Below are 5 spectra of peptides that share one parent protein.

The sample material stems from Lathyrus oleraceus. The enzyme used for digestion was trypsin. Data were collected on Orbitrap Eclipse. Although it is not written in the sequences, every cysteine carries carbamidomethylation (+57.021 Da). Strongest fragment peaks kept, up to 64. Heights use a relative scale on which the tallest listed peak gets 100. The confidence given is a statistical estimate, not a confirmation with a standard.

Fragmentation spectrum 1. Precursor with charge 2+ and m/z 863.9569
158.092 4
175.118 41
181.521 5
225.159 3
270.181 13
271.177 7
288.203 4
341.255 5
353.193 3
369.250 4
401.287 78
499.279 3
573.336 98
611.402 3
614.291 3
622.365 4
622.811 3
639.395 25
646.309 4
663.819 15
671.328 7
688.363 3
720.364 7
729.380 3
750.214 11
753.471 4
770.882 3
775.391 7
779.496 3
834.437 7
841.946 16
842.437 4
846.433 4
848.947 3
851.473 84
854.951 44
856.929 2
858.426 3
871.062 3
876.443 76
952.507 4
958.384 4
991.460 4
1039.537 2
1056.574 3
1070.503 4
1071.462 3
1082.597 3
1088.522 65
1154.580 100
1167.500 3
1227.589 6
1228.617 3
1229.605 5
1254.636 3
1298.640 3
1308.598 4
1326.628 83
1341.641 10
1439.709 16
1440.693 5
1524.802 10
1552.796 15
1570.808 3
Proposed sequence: VGLVNRPDTSDGDLIR (almost certain, 99%)
What each peak is:
- 158.092: y1-NH3
- 175.118: y1
- 270.181: b3
- 271.177: y2-NH3
- 288.203: y2
- 341.255: a4
- 369.250: b4
- 401.287: y3
- 573.336: y5
- 611.402: a6
- 622.365: b6-NH3
- 622.811: y11(2+)
- 639.395: b6
- 663.819: b13(2+)
- 688.363: y6
- 720.364: b14(2+)
- 775.391: y7
- 851.473: b8
- 854.951: p-H2O(2+)
- 858.426: y8-H2O
- 876.443: y8
- 991.460: y9
- 1070.503: y10-H2O
- 1088.522: y10
- 1154.580: b11
- 1227.589: y11-NH3
- 1298.640: a13
- 1326.628: b13
- 1341.641: y12-NH3
- 1439.709: b14
- 1440.693: y13-NH3
- 1524.802: a15
- 1552.796: b15
- 1570.808: y14

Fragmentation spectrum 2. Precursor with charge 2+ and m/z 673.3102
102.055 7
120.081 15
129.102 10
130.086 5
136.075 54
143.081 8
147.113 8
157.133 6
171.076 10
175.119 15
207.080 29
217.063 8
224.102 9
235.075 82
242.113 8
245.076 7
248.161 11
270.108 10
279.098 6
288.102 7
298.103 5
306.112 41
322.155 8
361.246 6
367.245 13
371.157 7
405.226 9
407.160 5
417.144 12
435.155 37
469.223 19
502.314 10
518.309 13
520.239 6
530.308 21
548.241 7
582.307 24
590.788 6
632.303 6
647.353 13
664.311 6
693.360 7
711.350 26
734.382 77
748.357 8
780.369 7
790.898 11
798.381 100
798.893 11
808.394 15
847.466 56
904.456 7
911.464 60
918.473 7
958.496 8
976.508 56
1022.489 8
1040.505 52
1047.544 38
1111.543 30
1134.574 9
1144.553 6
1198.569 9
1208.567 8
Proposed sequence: M[+15.9949]SAELSELFM[+15.9949]R (almost certain, 99%)
What each peak is:
- 102.055: imm. E
- 120.081: imm. F
- 171.076: b2-CH4SO
- 175.119: y1
- 207.080: a2
- 217.063: b2-H2O
- 235.075: b2
- 242.113: b3-CH4SO
- 288.102: b3-H2O
- 306.112: b3
- 322.155: y2
- 371.157: b4-CH4SO
- 405.226: y3-CH4SO
- 407.160: a4
- 417.144: b4-H2O
- 435.155: b4
- 469.223: y3
- 518.309: y4-CH4SO
- 548.241: b5
- 582.307: y4
- 590.788: y10-H2O(2+)
- 647.353: y5-CH4SO
- 664.311: p-H2O(2+)
- 711.350: y5
- 734.382: y6-CH4SO
- 780.369: y6-H2O
- 798.381: y6
- 847.466: y7-CH4SO
- 911.464: y7
- 976.508: y8-CH4SO
- 1022.489: y8-H2O
- 1040.505: y8
- 1047.544: y9-CH4SO
- 1111.543: y9
- 1134.574: y10-CH4SO
- 1198.569: y10

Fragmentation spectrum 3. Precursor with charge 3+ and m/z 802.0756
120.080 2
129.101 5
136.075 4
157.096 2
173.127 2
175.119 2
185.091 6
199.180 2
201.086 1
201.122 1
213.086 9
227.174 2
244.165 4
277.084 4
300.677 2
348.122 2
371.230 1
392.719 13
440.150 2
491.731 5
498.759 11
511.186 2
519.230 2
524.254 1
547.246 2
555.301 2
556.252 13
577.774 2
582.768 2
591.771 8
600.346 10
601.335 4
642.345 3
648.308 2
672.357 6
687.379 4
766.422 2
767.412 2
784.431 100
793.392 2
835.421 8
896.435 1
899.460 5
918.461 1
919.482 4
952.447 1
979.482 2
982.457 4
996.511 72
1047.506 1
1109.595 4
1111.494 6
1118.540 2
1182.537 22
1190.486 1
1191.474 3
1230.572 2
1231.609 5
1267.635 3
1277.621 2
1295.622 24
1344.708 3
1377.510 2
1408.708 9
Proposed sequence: KELTEAYM[+15.9949]EALIPDPSPTNIR (almost certain, 99%)
What each peak is:
- 136.075: imm. Y
- 157.096: int PS-CO
- 175.119: y1
- 185.091: int PS
- 199.180: int LI-CO
- 201.086: int EA
- 213.086: int PD
- 227.174: int LI
- 277.084: int M[+15.9949]E
- 300.677: y5(2+)
- 348.122: int M[+15.9949]EA
- 371.230: b3
- 392.719: y7(2+)
- 440.150: int YM[+15.9949]E
- 491.731: b8(2+)
- 498.759: y9(2+)
- 511.186: int EAYM[+15.9949]
- 547.246: b9-H2O(2+)
- 555.301: y10(2+)
- 556.252: b9(2+)
- 582.768: b10-H2O(2+)
- 591.771: b10(2+)
- 600.346: y5
- 648.308: b11(2+)
- 672.357: b6
- 687.379: y6
- 766.422: y7-H2O
- 767.412: y7-NH3
- 784.431: y7
- 835.421: b7
- 899.460: y8
- 918.461: b8-CH4SO
- 979.482: y9-NH3
- 982.457: b8
- 996.511: y9
- 1047.506: b9-CH4SO
- 1109.595: y10
- 1111.494: b9
- 1118.540: b10-CH4SO
- 1182.537: b10
- 1295.622: b11
- 1344.708: b12-CH4SO
- 1408.708: b12

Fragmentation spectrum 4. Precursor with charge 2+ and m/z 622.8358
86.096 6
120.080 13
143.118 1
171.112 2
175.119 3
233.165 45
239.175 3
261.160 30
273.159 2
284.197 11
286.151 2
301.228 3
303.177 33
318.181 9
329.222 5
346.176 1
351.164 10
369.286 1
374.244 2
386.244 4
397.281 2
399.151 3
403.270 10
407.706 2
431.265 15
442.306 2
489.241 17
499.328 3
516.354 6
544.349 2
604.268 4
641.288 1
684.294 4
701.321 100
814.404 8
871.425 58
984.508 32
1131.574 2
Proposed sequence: LFIGLPDADQR (almost certain, 99%)
What each peak is:
- 86.096: imm. L/I
- 120.080: imm. F
- 143.118: int IG-CO
- 171.112: int IG
- 175.119: y1
- 233.165: a2
- 261.160: b2
- 284.197: int IGL
- 286.151: y2-NH3
- 303.177: y2
- 318.181: int FIG
- 351.164: y6(2+)
- 374.244: b3
- 399.151: int PDAD
- 403.270: a4
- 407.706: y7(2+)
- 431.265: b4
- 489.241: y4
- 516.354: a5
- 544.349: b5
- 604.268: y5
- 684.294: y6-NH3
- 701.321: y6
- 814.404: y7
- 871.425: y8
- 984.508: y9
- 1131.574: y10

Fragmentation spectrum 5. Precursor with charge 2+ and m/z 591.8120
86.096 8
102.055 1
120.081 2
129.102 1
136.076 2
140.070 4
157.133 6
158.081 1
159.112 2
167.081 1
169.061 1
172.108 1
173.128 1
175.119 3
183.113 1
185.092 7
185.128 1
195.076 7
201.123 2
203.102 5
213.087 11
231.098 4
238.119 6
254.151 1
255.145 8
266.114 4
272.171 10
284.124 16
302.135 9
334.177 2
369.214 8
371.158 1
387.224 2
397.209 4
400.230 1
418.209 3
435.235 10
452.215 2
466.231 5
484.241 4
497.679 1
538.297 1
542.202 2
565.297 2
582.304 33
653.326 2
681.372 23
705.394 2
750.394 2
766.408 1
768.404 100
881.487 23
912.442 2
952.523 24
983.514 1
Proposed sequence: ETAISVFYPR (almost certain, 99%)
What each peak is:
- 86.096: imm. L/I
- 102.055: a1
- 120.081: imm. F
- 136.076: imm. Y
- 157.133: int AI-CO
- 173.128: int IS-CO
- 175.119: y1
- 183.113: int IS-H2O
- 185.128: int AI
- 201.123: int IS
- 203.102: a2
- 213.087: b2-H2O
- 231.098: b2
- 255.145: y2-NH3
- 272.171: y2
- 284.124: b3-H2O
- 302.135: b3
- 334.177: int SVF
- 397.209: b4-H2O
- 418.209: y3-NH3
- 435.235: y3
- 484.241: b5-H2O
- 582.304: y4
- 681.372: y5
- 750.394: y6-H2O
- 768.404: y6
- 881.487: y7
- 952.523: y8

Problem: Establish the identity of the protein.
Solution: ATP-dependent zinc metalloprotease FTSH 12 (KIW84_044279, A0A9D4XHG0, Pisum sativum).

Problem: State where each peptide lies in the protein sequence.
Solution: KELTEAYMEALIPDPSPTNIR (166-186), LFIGLPDADQR (644-654), ETAISVFYPR (779-788), VGLVNRPDTSDGDLIR (860-875), MSAELSELFMR (888-898).

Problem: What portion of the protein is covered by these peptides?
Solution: Covered residues: 69/990 (7%).